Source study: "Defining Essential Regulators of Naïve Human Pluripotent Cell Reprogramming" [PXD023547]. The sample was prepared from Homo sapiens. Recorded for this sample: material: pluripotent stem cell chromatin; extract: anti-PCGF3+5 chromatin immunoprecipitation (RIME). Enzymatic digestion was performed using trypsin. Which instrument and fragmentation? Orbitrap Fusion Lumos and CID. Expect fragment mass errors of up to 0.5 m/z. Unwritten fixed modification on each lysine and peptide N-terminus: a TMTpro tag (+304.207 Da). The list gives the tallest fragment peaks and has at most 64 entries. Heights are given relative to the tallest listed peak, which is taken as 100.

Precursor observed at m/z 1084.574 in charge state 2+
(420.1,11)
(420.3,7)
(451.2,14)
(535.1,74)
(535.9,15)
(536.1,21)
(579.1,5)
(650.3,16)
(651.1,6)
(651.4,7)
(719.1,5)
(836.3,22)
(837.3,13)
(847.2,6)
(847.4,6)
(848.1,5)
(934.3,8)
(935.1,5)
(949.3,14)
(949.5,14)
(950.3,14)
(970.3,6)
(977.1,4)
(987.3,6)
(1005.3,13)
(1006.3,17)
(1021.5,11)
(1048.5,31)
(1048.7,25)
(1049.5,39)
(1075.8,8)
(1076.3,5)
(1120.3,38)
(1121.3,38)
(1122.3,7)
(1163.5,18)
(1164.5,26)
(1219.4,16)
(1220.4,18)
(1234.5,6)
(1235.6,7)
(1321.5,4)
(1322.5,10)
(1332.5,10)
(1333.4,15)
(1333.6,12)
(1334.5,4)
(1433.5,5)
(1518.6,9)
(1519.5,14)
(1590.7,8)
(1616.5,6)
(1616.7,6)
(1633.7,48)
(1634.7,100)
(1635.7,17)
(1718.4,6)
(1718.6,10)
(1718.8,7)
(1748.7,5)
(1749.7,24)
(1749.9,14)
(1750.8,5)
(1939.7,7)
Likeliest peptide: DDPSQSAN[Deamidated]VLGEAQK
Probability correct: 99%
Not ruled out: none in contention
Chemical formula: C79[13C]14H152N20[15N]4O34 | Calculated monoisotopic mass: 2167.1254 Da | Backbone bonds with an ion: 12 of 14 | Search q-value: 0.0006 | Organism: Staphylococcus aureus
Explained peaks: 420.1 -> b1, 451.2 -> y1, 535.1 -> b2, 535.9 -> b2 isotope, 579.1 -> y2, 650.3 -> y3, 719.1 -> b4, 836.3 -> y5, 837.3 -> y5 isotope, 847.4 -> b5, 934.3 -> b6, 935.1 -> b6 isotope, 949.5 -> y6, 987.3 -> b7-H2O, 1005.3 -> b7, 1048.5 -> y7, 1120.3 -> b8, 1163.5 -> y8, 1219.4 -> b9, 1234.5 -> y9, 1321.5 -> y10, 1332.5 -> b10, 1518.6 -> b12, 1616.7 -> y13-NH3, 1633.7 -> y13, 1748.7 -> y14